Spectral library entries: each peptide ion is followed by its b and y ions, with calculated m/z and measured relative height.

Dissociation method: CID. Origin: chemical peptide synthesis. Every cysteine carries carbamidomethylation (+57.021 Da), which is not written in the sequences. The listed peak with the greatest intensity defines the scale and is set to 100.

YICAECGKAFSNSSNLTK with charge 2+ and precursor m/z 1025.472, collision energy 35
361.245	11	y3
437.185	10	b3
475.287	8	y4
499.251	1	y9^2+
508.222	7	b4
527.228	3	b9^2+
562.320	14	y5
600.762	1	b10^2+
627.328	2	y12^2+
637.265	12	b5
644.278	1	b11^2+
649.352	21	y6
701.300	1	b12^2+
707.343	10	y13^2+
744.816	5	b13^2+
763.394	24	y7
788.332	1	b14^2+
797.296	10	b6
807.383	16	y15^2+
845.353	11	b15^2+
850.427	42	y8
854.317	8	b7
887.398	100	y16^2+
901.895	17	b16^2+
943.940	15	y17^2+
952.419	19	b17^2+
982.412	28	b8
997.495	64	y9
1053.449	30	b9
1068.532	98	y10
1196.627	17	y11
1200.518	37	b10
1253.648	44	y12
1287.550	8	b11
1401.593	11	b12
1413.679	58	y13
1488.625	4	b13
1542.722	26	y14
1575.657	5	b14
1613.759	18	y15
1689.700	4	b15
1773.789	8	y16
1802.784	21	b16
1903.831	3	b17

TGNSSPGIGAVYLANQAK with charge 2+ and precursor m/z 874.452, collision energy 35
273.119	1	b3
346.208	1	y3
360.151	1	b4
447.183	4	b5
460.251	6	y4
489.274	1	y9^2+
517.785	1	y10^2+
531.289	10	y5
544.236	1	b6
574.327	1	y11^2+
601.258	1	b7
644.373	11	y6
651.364	21	y13^2+
694.880	5	y14^2+
714.342	10	b8
738.396	2	y15^2+
771.363	2	b9
795.418	2	y16^2+
807.436	26	y7
842.400	6	b10
906.504	14	y8
941.469	7	b11
977.541	8	y9
1034.563	63	y10
1104.532	4	b12
1147.647	4	y11
1204.668	5	y12
1217.616	4	b13
1288.653	4	b14
1301.721	100	y13
1388.753	8	y14
1402.696	1	b15
1475.785	3	y15
1530.755	2	b16
1589.828	1	y16
1601.792	1	b17

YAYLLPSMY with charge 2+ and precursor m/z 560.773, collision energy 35
182.081	7	y1
235.108	1	b2
313.122	1	y2
398.171	9	b3
400.154	1	y3
497.206	99	y4
511.255	14	b4
610.291	19	y5
624.339	100	b5
721.392	2	b6
723.375	2	y6
808.424	2	b7
886.438	1	y7
939.464	15	b8
957.475	1	y8

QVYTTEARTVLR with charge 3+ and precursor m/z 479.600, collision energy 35
175.119	2	y1
194.139	1	y3^2+
228.134	7	b2
288.203	12	y2
322.714	3	y5^2+
358.232	91	y6^2+
387.271	2	y3
391.198	1	b3
422.754	31	y7^2+
475.241	3	b8^2+
488.319	3	y4
523.801	66	y9^2+
525.764	1	b9^2+
575.299	1	b10^2+
593.293	1	b5
605.333	100	y10^2+
644.420	1	y5
654.867	4	y11^2+
715.457	1	y6
722.336	2	b6
793.373	1	b7
844.500	1	y7
949.474	1	b8

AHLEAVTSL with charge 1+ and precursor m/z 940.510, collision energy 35
320.182	1	y3
322.187	4	b3
419.250	1	y4
451.230	10	b4
490.287	1	y5
522.267	26	b5
619.330	1	y6
621.336	100	b6
722.383	51	b7
732.414	5	y7
809.415	48	b8
869.473	1	y8

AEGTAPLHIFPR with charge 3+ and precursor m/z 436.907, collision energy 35
175.119	2	y1
201.087	100	b2
210.124	1	y3^2+
258.108	1	b3
266.666	2	y4^2+
272.172	3	y2
335.195	12	y5^2+
359.156	3	b4
389.198	3	b8^2+
391.737	5	y6^2+
419.240	59	y3
430.193	3	b5
440.264	23	y7^2+
475.782	9	y8^2+
519.274	1	b10^2+
526.306	7	y9^2+
527.246	1	b6
532.324	16	y4
554.817	99	y10^2+
567.801	2	b11^2+
619.338	4	y11^2+
640.330	1	b7
669.383	3	y5
777.389	1	b8
782.467	1	y6
879.520	2	y7
950.557	1	y8

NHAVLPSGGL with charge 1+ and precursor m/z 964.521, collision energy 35
323.146	13	b3
333.177	1	y4
422.215	33	b4
430.230	29	y5
535.299	100	b5
543.314	26	y6
632.352	2	b6
642.382	4	y7
713.419	9	y8
719.383	5	b7
776.405	7	b8
833.426	17	b9
850.478	7	y9